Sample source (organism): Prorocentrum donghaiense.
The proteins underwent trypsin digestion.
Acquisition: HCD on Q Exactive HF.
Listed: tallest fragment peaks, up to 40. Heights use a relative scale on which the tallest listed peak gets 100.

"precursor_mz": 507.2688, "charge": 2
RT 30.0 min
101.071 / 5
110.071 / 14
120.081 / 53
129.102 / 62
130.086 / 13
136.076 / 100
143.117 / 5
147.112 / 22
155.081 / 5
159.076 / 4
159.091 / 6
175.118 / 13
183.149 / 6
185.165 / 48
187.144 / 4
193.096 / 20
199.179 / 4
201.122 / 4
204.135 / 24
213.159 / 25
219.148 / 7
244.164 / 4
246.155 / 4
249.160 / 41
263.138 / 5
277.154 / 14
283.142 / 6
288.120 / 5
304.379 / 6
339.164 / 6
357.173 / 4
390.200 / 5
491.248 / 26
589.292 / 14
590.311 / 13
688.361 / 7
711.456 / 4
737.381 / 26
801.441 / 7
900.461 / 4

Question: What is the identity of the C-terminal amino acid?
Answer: Lysine, i.e. K.

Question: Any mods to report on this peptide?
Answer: Nope.

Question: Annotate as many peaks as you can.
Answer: imm(F) = 120.081, y1-H2O = 129.102, y1-NH3 = 130.086, imm(Y) = 136.076, y1 = 147.112, internal TG = 159.076, internal VT = 201.122, y2 = 204.135, a2 = 249.160, b2 = 277.154, internal TGE = 288.120, y4 = 390.200, y5 = 491.248, y6 = 590.311, y7 = 737.381, y8 = 900.461

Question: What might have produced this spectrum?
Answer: IYFVTGEGK
Confidence: firm, 99%

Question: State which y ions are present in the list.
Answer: y1, y2, y4, y5, y6, y7 and y8.

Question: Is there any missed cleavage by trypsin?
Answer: No missed cleavages.

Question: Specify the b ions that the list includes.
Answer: b2.